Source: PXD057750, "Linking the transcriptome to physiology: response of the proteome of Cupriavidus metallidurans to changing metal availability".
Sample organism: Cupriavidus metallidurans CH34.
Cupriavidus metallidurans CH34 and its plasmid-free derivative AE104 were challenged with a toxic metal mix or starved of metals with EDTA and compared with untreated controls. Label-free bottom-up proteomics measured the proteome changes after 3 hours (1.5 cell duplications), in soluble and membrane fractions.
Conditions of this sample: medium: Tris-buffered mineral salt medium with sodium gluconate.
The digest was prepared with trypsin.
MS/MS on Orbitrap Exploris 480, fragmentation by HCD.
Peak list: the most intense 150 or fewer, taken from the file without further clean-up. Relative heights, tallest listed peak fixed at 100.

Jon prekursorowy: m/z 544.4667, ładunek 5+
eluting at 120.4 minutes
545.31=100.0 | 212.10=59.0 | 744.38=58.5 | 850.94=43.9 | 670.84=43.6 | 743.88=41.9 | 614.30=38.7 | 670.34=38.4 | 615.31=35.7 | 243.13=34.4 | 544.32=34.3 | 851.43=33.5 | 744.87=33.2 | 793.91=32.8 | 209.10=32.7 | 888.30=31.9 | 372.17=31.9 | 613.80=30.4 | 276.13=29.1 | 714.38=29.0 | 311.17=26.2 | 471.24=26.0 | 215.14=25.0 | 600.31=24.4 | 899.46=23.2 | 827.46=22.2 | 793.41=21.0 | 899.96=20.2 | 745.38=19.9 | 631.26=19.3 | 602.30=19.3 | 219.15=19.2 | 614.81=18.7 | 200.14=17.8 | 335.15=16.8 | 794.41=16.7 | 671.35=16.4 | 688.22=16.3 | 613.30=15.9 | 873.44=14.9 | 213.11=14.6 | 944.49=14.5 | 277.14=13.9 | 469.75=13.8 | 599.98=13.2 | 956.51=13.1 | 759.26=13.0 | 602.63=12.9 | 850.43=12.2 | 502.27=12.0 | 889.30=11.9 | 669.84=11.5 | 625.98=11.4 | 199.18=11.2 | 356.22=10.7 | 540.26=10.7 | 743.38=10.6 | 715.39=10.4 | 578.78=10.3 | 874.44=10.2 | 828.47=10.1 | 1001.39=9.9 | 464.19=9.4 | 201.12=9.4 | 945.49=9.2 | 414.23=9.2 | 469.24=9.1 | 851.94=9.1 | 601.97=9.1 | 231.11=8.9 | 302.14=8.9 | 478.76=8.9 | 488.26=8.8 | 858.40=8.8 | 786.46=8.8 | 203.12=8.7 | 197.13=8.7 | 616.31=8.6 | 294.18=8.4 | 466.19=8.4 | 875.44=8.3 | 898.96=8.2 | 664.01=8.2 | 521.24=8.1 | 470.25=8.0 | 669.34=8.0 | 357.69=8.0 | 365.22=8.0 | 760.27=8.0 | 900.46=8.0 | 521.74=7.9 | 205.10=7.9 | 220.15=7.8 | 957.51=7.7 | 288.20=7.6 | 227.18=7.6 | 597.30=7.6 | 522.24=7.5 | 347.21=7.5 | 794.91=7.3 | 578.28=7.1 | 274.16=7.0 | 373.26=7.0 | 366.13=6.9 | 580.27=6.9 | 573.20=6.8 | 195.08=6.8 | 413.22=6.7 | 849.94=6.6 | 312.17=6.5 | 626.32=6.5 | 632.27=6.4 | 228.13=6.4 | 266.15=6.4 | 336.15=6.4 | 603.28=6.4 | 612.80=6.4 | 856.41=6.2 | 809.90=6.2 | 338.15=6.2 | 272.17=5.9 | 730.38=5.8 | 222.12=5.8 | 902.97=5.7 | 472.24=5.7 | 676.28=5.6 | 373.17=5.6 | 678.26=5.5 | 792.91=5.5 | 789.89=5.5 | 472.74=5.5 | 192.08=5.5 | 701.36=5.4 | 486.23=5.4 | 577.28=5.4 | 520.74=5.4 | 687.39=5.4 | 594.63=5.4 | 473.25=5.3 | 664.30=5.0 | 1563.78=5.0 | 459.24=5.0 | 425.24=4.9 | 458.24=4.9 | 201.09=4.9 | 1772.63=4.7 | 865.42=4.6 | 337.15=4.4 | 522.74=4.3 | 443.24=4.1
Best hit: AHYVC(cam)LNIEC(cam)GKDTLAELEHAFK
Match probability: 0.99
Molecular formula: C119H184N32O37S2
Error: +1.1 ppm
Share of listed intensity explained: 16%
Cleavages seen: 12 of 22
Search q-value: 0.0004
Taxon: Cupriavidus metallidurans
Neutral mass: 2717.297 Da
Marked peaks: 209.10 b2+ | 243.13 y4-NH3++ | 294.18 y2+ | 347.21 y3-H2O+ | 365.22 y3+ | 372.17 b3+ | 373.17 b3+ M+1 | 471.24 b4+ | 472.24 b4+ M+1 | 502.27 y4+ | 540.26 y14+++ | 613.30 y5-H2O+ | 614.30 y5-NH3+ | 631.26 b5+ | 701.36 y12++ | 809.90 y14++ | 856.41 y7-NH3+ | 858.40 b7+ | 865.42 y15-H2O++ | 873.44 y7+ | 944.49 y8+ | 945.49 y8+ M+1